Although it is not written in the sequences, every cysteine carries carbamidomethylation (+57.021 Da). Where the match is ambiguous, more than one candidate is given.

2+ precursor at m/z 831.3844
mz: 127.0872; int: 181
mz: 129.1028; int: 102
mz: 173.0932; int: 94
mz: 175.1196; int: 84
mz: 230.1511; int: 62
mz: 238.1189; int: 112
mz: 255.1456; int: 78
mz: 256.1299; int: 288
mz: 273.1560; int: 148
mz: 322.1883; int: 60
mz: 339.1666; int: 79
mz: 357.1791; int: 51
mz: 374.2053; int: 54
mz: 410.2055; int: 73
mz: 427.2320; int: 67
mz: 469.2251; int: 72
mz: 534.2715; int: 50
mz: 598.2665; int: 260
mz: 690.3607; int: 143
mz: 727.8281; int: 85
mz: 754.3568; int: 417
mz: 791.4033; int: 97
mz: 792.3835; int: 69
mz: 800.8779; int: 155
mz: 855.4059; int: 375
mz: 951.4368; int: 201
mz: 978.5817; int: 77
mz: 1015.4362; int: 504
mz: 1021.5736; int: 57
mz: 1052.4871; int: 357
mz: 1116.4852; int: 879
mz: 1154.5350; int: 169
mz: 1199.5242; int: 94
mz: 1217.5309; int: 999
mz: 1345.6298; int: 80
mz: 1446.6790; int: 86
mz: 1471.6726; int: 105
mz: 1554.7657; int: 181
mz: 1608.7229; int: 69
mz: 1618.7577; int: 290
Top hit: ATTK[Carbamyl]TTCTGVEM[Oxidation]FR (0.90)
Modified residues: carbamylation on K4 and oxidation on M12 | Molecular formula: C67H112N20O25S2 | Calculated monoisotopic mass: 1660.7549 Da | Precursor error: -0.4 ppm | Explained intensity: 73% | Bonds covered: 10 of 13 | Protein's organism: Pseudomonas aeruginosa | Measured neutral mass: 1660.754 Da | Order taken from the database: A1-T2, T3-K4, G9-V10
Peak labels: y1 +R (175.1196), y2 +F (322.1883), y3 +M[Oxidation] (469.2251), y4 +E (598.2665), y6 +GV (754.3568), y7 +T (855.4059), y8 +C (1015.4362), y9 +T (1116.4852), y10 +T (1217.5309), b2 +AT (173.0932), y4-CH4SO (534.2715), y6-CH4SO (690.3607), y7-CH4SO (791.4033), y8-CH4SO (951.4368), y9-CH4SO (1052.4871), y10-H2O (1199.5242), y12-H2O (1471.6726), b3-H2O (256.1299), b4-H2O (427.2320), internal TK[Carbamyl]-H2O (255.1456), internal TK[Carbamyl] (273.1560), internal TTK[Carbamyl] (374.2053)

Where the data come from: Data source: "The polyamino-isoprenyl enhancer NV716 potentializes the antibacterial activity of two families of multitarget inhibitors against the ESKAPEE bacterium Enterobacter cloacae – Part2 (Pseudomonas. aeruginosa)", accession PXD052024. Sampled organism(s): Pseudomonas aeruginosa BWHPSA046. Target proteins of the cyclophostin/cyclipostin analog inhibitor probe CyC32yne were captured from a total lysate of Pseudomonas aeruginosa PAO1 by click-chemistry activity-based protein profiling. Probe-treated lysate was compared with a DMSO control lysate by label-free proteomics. Recorded for this sample: strain: PAO1; material: total cell lysate; extract: streptavidin enrichment of desthiobiotin-clicked proteins. The protein sample was treated with trypsin for digestion. Note that the instrument was Q Exactive Plus. Charge deconvolution was applied to those fragments whose charge was readable.